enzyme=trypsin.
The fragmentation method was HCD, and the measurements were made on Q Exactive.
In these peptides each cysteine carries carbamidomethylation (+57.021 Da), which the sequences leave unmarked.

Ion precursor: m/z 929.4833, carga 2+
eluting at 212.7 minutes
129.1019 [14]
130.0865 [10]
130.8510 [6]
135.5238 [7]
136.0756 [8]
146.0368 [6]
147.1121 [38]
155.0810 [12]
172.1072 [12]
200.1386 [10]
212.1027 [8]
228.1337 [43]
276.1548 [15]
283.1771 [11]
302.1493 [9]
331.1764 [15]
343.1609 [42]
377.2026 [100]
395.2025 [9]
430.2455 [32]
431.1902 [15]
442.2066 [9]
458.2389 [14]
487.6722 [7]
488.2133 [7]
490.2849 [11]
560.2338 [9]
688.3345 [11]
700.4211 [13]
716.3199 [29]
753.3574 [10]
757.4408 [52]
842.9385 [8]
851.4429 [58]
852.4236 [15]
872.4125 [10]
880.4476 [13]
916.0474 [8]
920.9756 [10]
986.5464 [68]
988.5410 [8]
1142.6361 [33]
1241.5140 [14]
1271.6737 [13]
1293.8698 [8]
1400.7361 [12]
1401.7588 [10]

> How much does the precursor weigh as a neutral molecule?
In daltons, 1856.952, from (m/z − 1.00728) × 2.

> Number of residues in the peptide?
Number of residues: 18.

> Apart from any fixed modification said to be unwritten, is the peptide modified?
Negative.

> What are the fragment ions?
377.2026: y3, 986.5464: y9, 851.4429: y16++, 757.4408: y7, 147.1121: y1, 1142.6361: y11, 430.2455: a5, 716.3199: b7, 431.1902: internal-PGFE, 276.1548: y2, 458.2389: b5, 129.1019: a2, 1271.6737: y12, 700.4211: y6, 1400.7361: y13, 155.0810: internal-GP, 490.2849: y4, 872.4125: b9, 130.0865: y1-NH3, 920.9756: p-NH3++, 302.1493: internal-PGF, 560.2338: internal-PGFEE, 212.1027: internal-GPG

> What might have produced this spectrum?
  VGPGFEEGVTQGPLITEK - 0.99

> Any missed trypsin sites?
Count: 0.